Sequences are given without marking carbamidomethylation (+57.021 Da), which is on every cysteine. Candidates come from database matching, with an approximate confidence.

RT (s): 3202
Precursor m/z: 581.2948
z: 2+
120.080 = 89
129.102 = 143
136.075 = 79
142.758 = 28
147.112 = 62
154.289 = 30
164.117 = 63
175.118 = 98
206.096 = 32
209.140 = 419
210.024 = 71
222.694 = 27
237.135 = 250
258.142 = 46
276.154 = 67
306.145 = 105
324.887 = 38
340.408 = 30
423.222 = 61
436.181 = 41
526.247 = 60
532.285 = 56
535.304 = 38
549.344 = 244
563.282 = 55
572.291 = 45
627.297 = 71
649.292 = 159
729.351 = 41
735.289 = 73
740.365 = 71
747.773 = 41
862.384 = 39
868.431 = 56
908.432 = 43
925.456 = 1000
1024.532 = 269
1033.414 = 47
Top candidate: HVGQLTGMYR
Match probability: 99%
Competing matches: none in contention
Molecular formula: C50H80N16O14S; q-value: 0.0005; Protein match: Pre-mRNA-processing-splicing factor 8 (PRPF8, Q6P2Q9); Organism: Homo sapiens; Measured neutral mass: 1160.575 Da; Specificity: one end was not made by the enzyme; Residues whose order the peaks leave open: G7-Y9
Annotated peaks: {"imm Y": 136.08, "y1": 175.12, "a2": 209.14, "b2": 237.14, "y4": 526.25, "b5": 535.30, "prec-H2O 2+": 572.29, "y5": 627.30, "y6": 740.37, "y7": 868.43, "y8-NH3": 908.43, "y8": 925.46, "y9": 1024.53}

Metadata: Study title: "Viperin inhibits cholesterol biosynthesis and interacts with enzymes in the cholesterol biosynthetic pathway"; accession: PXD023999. The origin of the sample is Homo sapiens. The sample: strain: HEK293T; material: cells; genotype: 3x-FLAG-viperin overexpression; treatment: anti-FLAG pull-down; extract: anti-FLAG immunoprecipitation. Protein digestion was performed with trypsin. Recorded with HCD fragmentation (instrument: Orbitrap Fusion).